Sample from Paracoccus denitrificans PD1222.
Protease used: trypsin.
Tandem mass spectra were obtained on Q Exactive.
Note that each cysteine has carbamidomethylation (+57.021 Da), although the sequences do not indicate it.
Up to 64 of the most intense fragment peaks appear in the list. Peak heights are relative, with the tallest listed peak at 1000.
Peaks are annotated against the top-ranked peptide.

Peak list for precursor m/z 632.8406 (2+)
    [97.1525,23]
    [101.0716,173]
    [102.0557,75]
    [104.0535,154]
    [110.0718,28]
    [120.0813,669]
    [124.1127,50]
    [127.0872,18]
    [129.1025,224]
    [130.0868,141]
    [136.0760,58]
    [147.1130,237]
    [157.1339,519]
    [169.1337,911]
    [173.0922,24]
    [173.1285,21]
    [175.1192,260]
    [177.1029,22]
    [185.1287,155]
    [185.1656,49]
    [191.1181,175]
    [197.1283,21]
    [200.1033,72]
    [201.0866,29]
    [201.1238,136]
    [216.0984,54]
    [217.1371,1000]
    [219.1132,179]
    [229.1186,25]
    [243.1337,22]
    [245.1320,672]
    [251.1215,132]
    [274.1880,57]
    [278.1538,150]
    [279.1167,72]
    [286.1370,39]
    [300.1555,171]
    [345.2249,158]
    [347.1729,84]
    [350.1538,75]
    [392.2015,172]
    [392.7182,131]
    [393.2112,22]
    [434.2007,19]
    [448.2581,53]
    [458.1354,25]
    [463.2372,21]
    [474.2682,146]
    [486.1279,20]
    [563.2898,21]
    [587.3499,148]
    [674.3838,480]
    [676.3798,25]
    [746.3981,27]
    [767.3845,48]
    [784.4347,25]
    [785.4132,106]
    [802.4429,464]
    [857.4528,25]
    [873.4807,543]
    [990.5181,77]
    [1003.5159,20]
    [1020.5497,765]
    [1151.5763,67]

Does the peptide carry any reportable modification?
No modifications to list.

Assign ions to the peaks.
- 175.1192: y1 +R
- 274.1880: y2 +V
- 345.2249: y3 +A
- 474.2682: y4 +E
- 587.3499: y5 +L
- 674.3838: y6 +S
- 802.4429: y7 +Q
- 873.4807: y8 +A
- 1020.5497: y9 +F
- 245.1320: b2 +LM
- 392.2015: b3 +F
- 463.2372: b4 +A
- 784.4347: y7-18
- 785.4132: y7-17
- 392.7182: y7-18(2+)
- 393.2112: y7-17(2+)
- 1003.5159: y9-17
- 217.1371: a2
- 173.0922: int(EA-28)
- 173.1285: int(SL-28)
- 191.1181: int(FA-28)
- 200.1033: int(AQ)
- 201.0866: int(EA)
- 201.1238: int(SL)
- 216.0984: int(QS)
- 219.1132: int(FA)
- 243.1337: int(LE)
- 251.1215: int(MF-28)
- 279.1167: int(MF)
- 300.1555: int(EAV)
- 347.1729: int(FAQ)
- 350.1538: int(MFA)
- 434.2007: int(FAQS)
- 101.0716: imm. Q
- 102.0557: imm. E
- 104.0535: imm. M
- 120.0813: imm. F

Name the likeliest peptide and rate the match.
{"LMFAQSLEAVR": "very strong"}

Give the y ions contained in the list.
y1, y2, y3, y4, y5, y6, y7, y8 and y9.

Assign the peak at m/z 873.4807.
Peak m/z 873.4807 -> y8: the last 8 residues (AQSLEAVR), charge 1+.

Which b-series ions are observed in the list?
b2, b3 and b4.

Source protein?
3-hydroxyacyl-CoA dehydrogenase (Pden_2871, A1B611), residues 633 to 643.